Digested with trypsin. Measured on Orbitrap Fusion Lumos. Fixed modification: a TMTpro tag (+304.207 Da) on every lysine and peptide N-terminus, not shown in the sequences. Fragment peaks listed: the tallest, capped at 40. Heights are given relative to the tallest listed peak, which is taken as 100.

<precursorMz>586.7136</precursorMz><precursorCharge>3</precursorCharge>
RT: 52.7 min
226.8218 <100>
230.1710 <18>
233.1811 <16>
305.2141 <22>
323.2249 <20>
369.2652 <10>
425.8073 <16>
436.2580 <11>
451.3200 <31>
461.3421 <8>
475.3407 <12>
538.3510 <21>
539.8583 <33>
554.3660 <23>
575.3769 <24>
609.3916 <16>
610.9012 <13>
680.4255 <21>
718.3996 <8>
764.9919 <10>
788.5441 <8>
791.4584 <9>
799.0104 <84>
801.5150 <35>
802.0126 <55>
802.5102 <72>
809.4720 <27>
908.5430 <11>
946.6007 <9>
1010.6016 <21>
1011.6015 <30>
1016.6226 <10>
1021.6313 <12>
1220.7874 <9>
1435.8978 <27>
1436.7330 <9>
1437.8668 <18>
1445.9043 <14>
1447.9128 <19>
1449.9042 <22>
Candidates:
1. KLVEAASK | 0.99
Modifications: only the fixed ones
Formula: C61[13C]21H143N13[15N]6O21
Calculated monoisotopic mass: 1757.1233 Da
Matched intensity: 31%
Bond coverage: 7 of 7
Protein's organism: Bdellovibrio bacteriovorus
Residues the ladder does not order: none
Assigned peaks: 539.8583 [b4^2] | 451.3200 [y1] | 809.4720 [y5] | 575.3769 [b5^2] | 305.2141 [tag ion] | 680.4255 [y4] | 538.3510 [y2] | 609.3916 [y3] | 425.8073 [b2^2] | 610.9012 [b6^2] | 1021.6313 [y7] | 475.3407 [b3^2] | 908.5430 [y6] | 369.2652 [b1^2] | 791.4584 [y5-H2O] | 1220.7874 [b6]